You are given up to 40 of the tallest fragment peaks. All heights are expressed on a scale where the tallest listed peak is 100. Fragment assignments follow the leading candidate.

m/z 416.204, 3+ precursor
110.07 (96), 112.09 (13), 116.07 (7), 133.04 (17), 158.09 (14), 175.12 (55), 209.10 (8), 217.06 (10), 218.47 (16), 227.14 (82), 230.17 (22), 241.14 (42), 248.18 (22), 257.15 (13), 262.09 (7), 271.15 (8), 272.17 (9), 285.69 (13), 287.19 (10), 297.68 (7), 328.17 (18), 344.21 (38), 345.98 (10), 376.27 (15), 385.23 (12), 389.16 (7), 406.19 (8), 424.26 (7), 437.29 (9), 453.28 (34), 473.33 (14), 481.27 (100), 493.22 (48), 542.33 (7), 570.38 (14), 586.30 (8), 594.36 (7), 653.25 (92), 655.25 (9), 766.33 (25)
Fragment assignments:
175.12  y1+
406.19  y3+
493.22  y4+
653.25  y5+
766.33  y6+
287.19  b1+
344.21  b2+
481.27  b3+
241.14  b3++
594.36  b4+
297.68  b4++
158.09  y1-NH3+
389.16  y3-NH3+
453.28  a3+
110.07  H immonium
112.09  R-NH3 immonium
133.04  C(cam) immonium
230.17  cleaved tag
Hits: {"[TMT6plex]-GGHLC[Carbamidomethyl]SC[Carbamidomethyl]AR": "high"}
Modified residues: a TMT 6/10/11-plex tag on the N-terminus, carbamidomethylation on C5 and carbamidomethylation on C7
Bonds covered: 7 of 8
Measured neutral mass: 1245.590 Da
Stretches of unproven order: C7-A8

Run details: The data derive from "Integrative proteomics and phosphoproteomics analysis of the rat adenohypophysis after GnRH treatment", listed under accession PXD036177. Sample source (organism): Rattus norvegicus. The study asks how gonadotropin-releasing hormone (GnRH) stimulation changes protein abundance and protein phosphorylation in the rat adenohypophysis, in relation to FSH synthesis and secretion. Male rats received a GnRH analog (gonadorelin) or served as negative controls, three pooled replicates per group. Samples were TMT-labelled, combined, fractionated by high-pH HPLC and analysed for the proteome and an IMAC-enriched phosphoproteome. Sample details: material: adenohypophysis; multiplexed conditions: negative control and GnRH (gonadorelin) treated. Protein digestion was performed with trypsin. How were the spectra acquired? On Q Exactive HF, using HCD.